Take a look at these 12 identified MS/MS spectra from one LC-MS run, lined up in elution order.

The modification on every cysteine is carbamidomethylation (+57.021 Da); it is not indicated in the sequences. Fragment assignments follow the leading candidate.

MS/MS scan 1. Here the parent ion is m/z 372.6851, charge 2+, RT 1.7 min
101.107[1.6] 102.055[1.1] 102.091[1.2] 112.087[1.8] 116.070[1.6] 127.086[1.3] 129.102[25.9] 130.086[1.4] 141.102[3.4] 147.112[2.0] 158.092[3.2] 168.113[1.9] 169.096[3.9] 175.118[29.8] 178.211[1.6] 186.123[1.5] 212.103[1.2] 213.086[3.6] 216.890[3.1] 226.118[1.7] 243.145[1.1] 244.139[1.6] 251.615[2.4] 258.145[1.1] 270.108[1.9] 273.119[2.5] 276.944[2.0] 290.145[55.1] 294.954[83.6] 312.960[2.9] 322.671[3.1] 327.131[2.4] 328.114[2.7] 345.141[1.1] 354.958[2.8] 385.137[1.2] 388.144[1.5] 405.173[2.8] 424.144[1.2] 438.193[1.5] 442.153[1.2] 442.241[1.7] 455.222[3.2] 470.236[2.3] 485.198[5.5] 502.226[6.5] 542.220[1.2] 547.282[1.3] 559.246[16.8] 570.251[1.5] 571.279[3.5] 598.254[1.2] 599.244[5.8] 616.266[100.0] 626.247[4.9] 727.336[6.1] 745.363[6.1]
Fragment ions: 101.11 a1, 112.09 immonium R-NH3, 158.09 y1-NH3, 168.11 b2-H2O, 169.10 b2-NH3, 175.12 y1, 186.12 b2, 212.10 int. GGP, 213.09 int. PD, 226.12 b3-NH3, 243.15 b3, 251.62 y4++, 270.11 int. GPD, 273.12 y2-NH3, 290.15 y2, 327.13 int. GGPD, 328.11 int. PDD, 385.14 int. GPDD, 388.14 y3-NH3, 405.17 y3, 438.19 b5-NH3, 455.22 b5, 485.20 y4-NH3, 502.23 y4, 542.22 y5-NH3, 559.25 y5, 570.25 b6, 598.25 y6-H2O, 599.24 y6-NH3, 616.27 y6
Candidate sequences:
#1 KGGPDDR (99%)
Molecular formula: C29H49N11O12
Calculated mass: 743.3562 Da

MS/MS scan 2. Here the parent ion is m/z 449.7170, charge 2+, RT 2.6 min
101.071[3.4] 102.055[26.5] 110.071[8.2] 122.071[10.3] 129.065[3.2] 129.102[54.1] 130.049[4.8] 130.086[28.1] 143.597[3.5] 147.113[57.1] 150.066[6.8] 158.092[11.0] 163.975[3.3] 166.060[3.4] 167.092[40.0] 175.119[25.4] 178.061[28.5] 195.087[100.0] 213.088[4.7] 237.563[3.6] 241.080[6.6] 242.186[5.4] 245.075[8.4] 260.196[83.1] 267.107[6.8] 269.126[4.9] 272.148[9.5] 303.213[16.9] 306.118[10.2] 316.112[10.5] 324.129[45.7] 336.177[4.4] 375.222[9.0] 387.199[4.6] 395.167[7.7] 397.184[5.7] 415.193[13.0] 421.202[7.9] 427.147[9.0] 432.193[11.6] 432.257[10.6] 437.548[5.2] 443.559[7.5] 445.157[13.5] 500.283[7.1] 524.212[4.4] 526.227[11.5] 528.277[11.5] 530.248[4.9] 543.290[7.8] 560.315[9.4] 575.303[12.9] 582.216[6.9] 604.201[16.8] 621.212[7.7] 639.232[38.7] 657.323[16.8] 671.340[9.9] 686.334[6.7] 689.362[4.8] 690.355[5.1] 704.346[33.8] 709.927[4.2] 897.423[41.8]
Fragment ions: 102.06 immonium E, 110.07 immonium H, 129.10 y1-H2O, 130.09 y1-NH3, 147.11 y1, 167.09 a2, 195.09 b2, 242.19 y2-H2O, 245.08 int. ED, 260.20 y2, 267.11 int. HE, 306.12 b3-H2O, 316.11 int. AED, 324.13 b3, 375.22 y3, 395.17 b4, 421.20 y7++, 445.16 int. EAED, 524.21 b5, 575.30 y5, 639.23 b6, 686.33 y6-H2O, 704.35 y6
Candidate sequences:
#1 GHEAEDLK (99%)
Molecular formula: C37H59N11O15
Calculated mass: 897.4192 Da

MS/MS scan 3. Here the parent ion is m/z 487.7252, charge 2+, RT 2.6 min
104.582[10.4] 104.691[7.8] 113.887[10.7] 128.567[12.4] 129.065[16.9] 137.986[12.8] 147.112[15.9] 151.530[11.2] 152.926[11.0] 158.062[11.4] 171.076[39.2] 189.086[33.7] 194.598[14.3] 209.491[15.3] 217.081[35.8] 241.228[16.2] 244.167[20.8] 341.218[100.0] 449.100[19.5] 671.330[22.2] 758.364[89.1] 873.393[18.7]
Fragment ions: 147.11 y1, 189.09 a2, 217.08 b2, 244.17 y2, 341.22 y3, 671.33 y6, 758.36 y7, 873.39 y8
Candidate sequences:
#1 TDSSNEPPK (99%)
Molecular formula: C39H63N11O18
Calculated mass: 973.4353 Da

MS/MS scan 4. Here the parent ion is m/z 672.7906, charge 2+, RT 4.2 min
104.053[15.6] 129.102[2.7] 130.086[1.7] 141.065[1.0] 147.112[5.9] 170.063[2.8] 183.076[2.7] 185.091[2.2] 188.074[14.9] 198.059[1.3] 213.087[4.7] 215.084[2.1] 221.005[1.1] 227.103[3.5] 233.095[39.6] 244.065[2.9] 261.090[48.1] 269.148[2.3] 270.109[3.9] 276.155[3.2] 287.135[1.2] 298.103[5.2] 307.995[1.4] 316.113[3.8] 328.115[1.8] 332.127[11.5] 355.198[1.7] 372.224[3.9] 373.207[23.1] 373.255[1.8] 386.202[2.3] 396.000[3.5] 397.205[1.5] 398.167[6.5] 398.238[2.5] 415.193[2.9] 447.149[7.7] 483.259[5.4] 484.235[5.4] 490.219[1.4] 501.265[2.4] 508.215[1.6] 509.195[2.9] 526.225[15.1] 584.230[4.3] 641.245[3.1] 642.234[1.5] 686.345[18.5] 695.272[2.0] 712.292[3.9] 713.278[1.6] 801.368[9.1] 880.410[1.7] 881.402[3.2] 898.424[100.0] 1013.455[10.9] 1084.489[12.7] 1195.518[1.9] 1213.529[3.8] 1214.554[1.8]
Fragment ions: 104.05 immonium M, 129.10 y1-H2O, 130.09 y1-NH3, 147.11 y1, 185.09 int. DP-CO, 213.09 int. DP, 227.10 int. PE, 233.10 a2, 261.09 b2, 270.11 int. PDG, 276.16 y2, 298.10 int. EAD-H2O, 316.11 int. EAD, 328.12 int. DPD, 332.13 b3, 355.20 y3-H2O, 373.21 y3, 398.17 int. PDGQ, 447.15 b4, 483.26 y4-H2O, 484.24 y4-NH3, 501.27 y4, 526.23 int. PDGQQ, 686.35 y6, 801.37 y7, 880.41 y8-H2O, 881.40 y8-NH3, 898.42 y8, 1013.46 y9, 1084.49 y10, 1195.52 y11-H2O, 1213.53 y11
Candidate sequences:
#1 MEADPDGQQPEK (99%)
Molecular formula: C54H85N15O23S
Calculated mass: 1343.5663 Da

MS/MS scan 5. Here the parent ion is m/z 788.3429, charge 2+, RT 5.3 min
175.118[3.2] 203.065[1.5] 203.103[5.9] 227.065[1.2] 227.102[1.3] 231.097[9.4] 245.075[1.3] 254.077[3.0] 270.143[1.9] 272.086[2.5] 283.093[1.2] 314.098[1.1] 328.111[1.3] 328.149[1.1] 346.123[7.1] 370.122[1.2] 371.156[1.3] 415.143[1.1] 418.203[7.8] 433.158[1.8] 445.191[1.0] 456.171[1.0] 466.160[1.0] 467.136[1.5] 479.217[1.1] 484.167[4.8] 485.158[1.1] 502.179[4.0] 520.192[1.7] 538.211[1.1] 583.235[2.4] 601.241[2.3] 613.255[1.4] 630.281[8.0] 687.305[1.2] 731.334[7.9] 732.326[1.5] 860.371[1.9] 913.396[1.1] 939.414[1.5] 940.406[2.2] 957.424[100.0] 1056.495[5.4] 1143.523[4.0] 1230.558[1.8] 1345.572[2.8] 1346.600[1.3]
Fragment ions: 175.12 y1, 203.07 int. DS, 203.10 a2, 227.07 int. ED-H2O, 227.10 int. PE, 231.10 b2, 245.08 int. ED, 328.11 b3-H2O, 328.15 int. PET, 346.12 b3, 415.14 b4-H2O, 418.20 y3, 433.16 b4, 456.17 int. PDNE, 479.22 y8++, 502.18 b5-H2O, 520.19 b5, 601.24 b6-H2O, 613.26 y5-NH3, 630.28 y5, 731.33 y6, 860.37 y7, 939.41 y8-H2O, 940.41 y8-NH3, 957.42 y8, 1056.50 y9, 1143.52 y10, 1230.56 y11, 1345.57 y12
Candidate sequences:
#1 TEDSSVPETPDNER (95%)
Molecular formula: C62H98N18O30
Calculated mass: 1574.6696 Da

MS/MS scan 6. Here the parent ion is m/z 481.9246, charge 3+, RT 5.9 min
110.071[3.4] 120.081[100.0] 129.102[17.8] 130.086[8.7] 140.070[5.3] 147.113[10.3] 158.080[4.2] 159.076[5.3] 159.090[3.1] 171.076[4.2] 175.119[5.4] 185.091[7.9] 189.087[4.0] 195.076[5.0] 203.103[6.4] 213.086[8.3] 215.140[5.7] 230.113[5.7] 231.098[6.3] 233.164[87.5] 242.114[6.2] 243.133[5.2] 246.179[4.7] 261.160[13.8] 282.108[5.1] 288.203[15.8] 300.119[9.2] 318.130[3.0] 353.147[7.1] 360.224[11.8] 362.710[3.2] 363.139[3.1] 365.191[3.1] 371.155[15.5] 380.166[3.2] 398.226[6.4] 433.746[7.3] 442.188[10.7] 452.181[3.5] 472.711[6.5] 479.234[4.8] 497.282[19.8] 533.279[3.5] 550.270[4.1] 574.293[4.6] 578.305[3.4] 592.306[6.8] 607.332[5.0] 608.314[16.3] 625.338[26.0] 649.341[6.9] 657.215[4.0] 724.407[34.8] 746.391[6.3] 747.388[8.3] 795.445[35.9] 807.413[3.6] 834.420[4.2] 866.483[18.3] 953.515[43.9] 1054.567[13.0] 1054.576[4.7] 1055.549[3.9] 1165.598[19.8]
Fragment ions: 110.07 immonium H, 120.08 immonium F, 129.10 y1-H2O, 130.09 y1-NH3, 147.11 y1, 159.08 int. SA, 171.08 int. TS-H2O, 189.09 int. TS, 203.10 int. ET-CO, 213.09 int. ET-H2O, 215.14 int. IE-CO, 230.11 int. SAA, 231.10 int. ET, 233.16 a2, 243.13 int. IE, 246.18 y2, 261.16 b2, 300.12 int. ETS-H2O, 318.13 int. ETS, 360.22 y3, 362.71 y6++, 365.19 int. VQH, 380.17 int. QHN, 398.23 y7++, 433.75 y8++, 479.23 int. VQHN, 497.28 y4, 592.31 y11++, 608.31 y5-NH3, 625.34 y5, 724.41 y6, 795.45 y7, 866.48 y8, 953.52 y9, 1054.57 y10, 1165.60 y11-H2O
Candidate sequences:
#1 FIETSAAVQHNVK (99%)
Molecular formula: C64H102N18O20
Calculated mass: 1442.7518 Da

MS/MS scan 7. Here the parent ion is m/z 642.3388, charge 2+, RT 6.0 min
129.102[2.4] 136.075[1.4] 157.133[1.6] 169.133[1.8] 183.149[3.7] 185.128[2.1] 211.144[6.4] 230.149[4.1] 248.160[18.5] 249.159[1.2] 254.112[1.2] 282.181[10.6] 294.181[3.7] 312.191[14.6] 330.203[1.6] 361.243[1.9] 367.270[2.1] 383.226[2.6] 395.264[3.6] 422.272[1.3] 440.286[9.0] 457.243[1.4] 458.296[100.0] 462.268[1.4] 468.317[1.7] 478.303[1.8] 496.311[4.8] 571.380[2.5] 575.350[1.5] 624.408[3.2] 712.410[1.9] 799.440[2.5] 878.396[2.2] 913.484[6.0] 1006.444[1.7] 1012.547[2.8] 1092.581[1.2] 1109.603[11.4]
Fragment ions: 254.11 b3-H2O, 457.24 y8++, 462.27 y4, 575.35 y5, 712.41 y6, 799.44 y7, 913.48 y8, 1012.55 y9, 1092.58 y10-NH3, 1109.60 y10
Candidate sequences:
#1 SSPVNSHLSLSR (90%)
Molecular formula: C53H90N18O19
Calculated mass: 1282.6630 Da

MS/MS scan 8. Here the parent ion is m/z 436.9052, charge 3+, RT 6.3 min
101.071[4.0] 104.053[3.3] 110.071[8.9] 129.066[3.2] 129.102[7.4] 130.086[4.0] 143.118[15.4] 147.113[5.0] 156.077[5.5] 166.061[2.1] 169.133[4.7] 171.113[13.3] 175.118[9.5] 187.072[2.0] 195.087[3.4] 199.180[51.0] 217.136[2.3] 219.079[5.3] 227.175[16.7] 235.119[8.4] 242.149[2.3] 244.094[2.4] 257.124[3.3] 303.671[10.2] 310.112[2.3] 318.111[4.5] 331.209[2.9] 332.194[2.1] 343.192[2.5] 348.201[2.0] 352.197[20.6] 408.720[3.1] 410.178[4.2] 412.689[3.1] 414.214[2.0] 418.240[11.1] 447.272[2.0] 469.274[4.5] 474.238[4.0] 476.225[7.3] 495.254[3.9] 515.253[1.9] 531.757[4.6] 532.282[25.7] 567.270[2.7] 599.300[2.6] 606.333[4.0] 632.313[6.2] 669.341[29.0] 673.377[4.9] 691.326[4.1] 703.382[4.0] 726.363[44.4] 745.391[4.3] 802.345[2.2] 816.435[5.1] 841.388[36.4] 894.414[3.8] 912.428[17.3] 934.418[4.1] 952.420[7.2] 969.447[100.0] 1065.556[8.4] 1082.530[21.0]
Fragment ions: 101.07 int. GA-CO, 110.07 immonium H, 129.07 int. GA, 143.12 int. IG-CO, 171.11 int. IG, 175.12 y1, 187.07 int. AD, 195.09 int. GH, 199.18 a2, 227.18 b2, 242.15 int. IGA, 244.09 int. GAD, 310.11 int. DGH, 331.21 y3, 412.69 y8-NH3++, 418.24 y4, 476.23 y10-H2O++, 515.25 y5-NH3, 532.28 y5, 669.34 y6, 726.36 y7, 841.39 y8, 894.41 y9-H2O, 912.43 y9, 952.42 y10-NH3, 969.45 y10, 1082.53 y11
Candidate sequences:
#1 LLIGADGHNSGVR (99%)
Molecular formula: C55H93N19O18
Calculated mass: 1307.6946 Da

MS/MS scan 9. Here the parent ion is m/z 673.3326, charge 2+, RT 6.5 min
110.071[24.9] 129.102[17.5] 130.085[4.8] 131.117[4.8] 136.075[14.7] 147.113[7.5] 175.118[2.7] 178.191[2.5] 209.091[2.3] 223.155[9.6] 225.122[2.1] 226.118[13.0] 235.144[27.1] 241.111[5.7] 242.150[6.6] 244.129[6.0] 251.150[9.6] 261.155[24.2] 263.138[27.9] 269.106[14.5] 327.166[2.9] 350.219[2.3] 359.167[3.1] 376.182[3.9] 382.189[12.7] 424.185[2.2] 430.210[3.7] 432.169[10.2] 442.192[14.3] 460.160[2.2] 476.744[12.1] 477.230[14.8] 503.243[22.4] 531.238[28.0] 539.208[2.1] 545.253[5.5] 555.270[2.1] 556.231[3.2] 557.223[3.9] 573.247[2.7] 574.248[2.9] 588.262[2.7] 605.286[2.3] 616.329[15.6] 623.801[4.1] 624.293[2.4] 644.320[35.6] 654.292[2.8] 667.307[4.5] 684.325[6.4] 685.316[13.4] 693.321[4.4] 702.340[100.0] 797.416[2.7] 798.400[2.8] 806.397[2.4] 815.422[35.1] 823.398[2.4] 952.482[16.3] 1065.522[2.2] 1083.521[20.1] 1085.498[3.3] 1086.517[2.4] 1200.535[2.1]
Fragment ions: 110.07 immonium H, 129.10 y1-H2O, 130.09 y1-NH3, 136.08 immonium Y, 147.11 y1, 223.16 int. HL-CO, 226.12 int. PQ, 235.14 a2, 241.11 int. MH-CO, 244.13 y2-NH3, 251.15 int. HL, 261.16 y2, 263.14 b2, 269.11 int. MH, 327.17 int. PQT, 376.18 y3, 382.19 int. MHL, 432.17 int. YMH, 442.19 int. PQTD, 476.74 y8++, 477.23 y4, 503.24 a4, 531.24 b4, 545.25 int. YMHL, 556.23 int. PQTDN, 588.26 y5-NH3, 605.29 y5, 616.33 a5, 623.80 y10++, 644.32 b5, 684.33 y6-H2O, 685.32 y6-NH3, 702.34 y6, 797.42 y7-H2O, 798.40 y7-NH3, 815.42 y7, 952.48 y8, 1083.52 y9, 1085.50 b9
Candidate sequences:
#1 VYMHLPQTDNK (99%)
Molecular formula: C59H92N16O18S
Calculated mass: 1344.6496 Da

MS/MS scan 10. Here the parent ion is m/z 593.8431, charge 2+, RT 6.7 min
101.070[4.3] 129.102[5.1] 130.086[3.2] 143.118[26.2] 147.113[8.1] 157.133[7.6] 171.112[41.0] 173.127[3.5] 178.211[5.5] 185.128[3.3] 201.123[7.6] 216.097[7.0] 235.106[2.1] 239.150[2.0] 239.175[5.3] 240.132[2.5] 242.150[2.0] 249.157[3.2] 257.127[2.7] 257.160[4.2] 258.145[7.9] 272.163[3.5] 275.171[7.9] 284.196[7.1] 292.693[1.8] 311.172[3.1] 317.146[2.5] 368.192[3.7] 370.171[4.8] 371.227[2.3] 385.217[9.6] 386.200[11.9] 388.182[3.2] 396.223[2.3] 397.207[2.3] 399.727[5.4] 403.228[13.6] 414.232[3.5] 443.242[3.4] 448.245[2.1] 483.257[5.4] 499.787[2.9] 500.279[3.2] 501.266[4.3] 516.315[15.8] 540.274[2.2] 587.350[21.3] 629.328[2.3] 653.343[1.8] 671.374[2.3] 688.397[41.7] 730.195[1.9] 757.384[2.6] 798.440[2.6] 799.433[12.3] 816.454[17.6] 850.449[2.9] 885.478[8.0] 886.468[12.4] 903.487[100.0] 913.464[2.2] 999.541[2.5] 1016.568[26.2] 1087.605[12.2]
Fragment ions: 101.07 immonium Q, 129.10 y1-H2O, 130.09 y1-NH3, 143.12 a2, 147.11 y1, 157.13 int. AI-CO, 171.11 b2, 173.13 int. IS-CO, 185.13 int. AI, 201.12 int. IS, 216.10 int. SQ, 242.15 int. LQ, 257.16 y2-H2O, 258.15 y2-NH3, 275.17 y2, 284.20 b3, 317.15 int. SQT, 371.23 b4, 385.22 y3-H2O, 386.20 y3-NH3, 388.18 int. SQTA, 399.73 y7-H2O++, 403.23 y3, 414.23 int. QTAL, 443.24 y8-H2O++, 499.79 y9-H2O++, 500.28 y9-NH3++, 516.32 y4, 587.35 y5, 671.37 b7, 688.40 y6, 798.44 y7-H2O, 799.43 y7-NH3, 816.45 y7, 885.48 y8-H2O, 886.47 y8-NH3, 903.49 y8, 999.54 y9-NH3, 1016.57 y9, 1087.61 y10
Candidate sequences:
#1 VAISQTALQQK (99%)
Molecular formula: C51H91N15O17
Calculated mass: 1185.6717 Da

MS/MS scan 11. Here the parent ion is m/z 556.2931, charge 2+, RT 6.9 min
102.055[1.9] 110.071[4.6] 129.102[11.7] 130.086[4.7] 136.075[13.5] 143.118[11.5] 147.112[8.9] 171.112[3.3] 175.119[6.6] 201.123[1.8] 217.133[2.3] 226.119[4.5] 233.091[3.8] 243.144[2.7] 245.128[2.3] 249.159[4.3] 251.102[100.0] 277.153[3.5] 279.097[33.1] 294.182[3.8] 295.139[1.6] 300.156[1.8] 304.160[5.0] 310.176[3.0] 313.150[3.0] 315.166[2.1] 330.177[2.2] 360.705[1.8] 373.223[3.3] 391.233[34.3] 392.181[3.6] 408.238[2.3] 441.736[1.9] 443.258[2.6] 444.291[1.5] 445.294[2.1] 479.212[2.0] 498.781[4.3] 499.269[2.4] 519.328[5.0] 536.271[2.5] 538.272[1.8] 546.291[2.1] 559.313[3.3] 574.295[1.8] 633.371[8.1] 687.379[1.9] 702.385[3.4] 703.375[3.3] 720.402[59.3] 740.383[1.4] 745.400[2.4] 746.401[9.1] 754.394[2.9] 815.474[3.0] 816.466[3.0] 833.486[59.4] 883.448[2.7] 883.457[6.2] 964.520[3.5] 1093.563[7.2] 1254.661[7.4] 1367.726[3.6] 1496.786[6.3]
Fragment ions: 129.10 y1-H2O, 130.09 y1-NH3, 136.08 immonium Y, 147.11 y1, 201.12 int. LS, 217.13 int. PF-CO, 243.14 int. NK, 245.13 int. PF, 251.10 a2, 277.15 y2-NH3, 279.10 b2, 294.18 y2, 315.17 int. LSN, 330.18 int. SNK, 360.71 y6++, 373.22 y3-H2O, 391.23 y3, 392.18 b3, 408.24 y7-H2O++, 443.26 int. LSNK, 479.21 b4, 498.78 y8++, 519.33 y4, 633.37 y5, 702.39 y6-H2O, 703.38 y6-NH3, 720.40 y6, 815.47 y7-H2O, 816.47 y7-NH3, 833.49 y7
Candidate sequences:
#1 DYLSNKPFK (99%)
Molecular formula: C52H78N12O15
Calculated mass: 1110.5710 Da

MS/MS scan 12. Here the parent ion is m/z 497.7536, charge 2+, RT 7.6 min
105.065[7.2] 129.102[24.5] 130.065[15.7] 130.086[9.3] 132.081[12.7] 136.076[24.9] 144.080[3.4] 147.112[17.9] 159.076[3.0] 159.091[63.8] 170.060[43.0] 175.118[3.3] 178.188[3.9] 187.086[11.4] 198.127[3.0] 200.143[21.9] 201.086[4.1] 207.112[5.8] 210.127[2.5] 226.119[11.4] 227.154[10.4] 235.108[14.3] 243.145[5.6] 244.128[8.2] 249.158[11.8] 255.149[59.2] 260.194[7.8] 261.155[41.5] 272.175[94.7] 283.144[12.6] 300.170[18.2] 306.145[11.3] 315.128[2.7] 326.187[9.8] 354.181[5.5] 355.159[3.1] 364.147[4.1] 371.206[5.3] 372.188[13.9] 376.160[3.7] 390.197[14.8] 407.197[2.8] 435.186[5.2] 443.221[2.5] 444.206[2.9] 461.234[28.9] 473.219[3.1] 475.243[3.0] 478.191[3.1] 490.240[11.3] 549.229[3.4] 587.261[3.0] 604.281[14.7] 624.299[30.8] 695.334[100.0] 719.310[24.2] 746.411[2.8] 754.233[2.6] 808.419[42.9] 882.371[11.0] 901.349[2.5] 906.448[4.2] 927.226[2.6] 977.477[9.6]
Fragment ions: 129.10 y1-H2O, 130.09 y1-NH3, 136.08 immonium Y, 147.11 y1, 159.09 immonium W, 201.09 int. AE, 207.11 int. AY-CO, 235.11 int. AY, 243.15 y2-H2O, 244.13 y2-NH3, 261.16 y2, 272.18 a2, 300.17 b2, 306.15 int. AYA, 315.13 int. AEN, 364.15 int. YAE, 371.21 b3, 372.19 y3-H2O, 390.20 y3, 435.19 int. AYAE, 443.22 y4-H2O, 444.21 y4-NH3, 461.23 y4, 478.19 int. YAEN, 624.30 y5, 695.33 y6, 808.42 y7
Candidate sequences:
#1 WLAYAENK (99%)
Molecular formula: C47H67N11O13
Calculated mass: 993.4920 Da

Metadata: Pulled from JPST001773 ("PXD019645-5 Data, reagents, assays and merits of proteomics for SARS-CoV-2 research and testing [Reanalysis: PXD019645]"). The digest was prepared with trypsin. The instrument in this experiment was Orbitrap Fusion Lumos.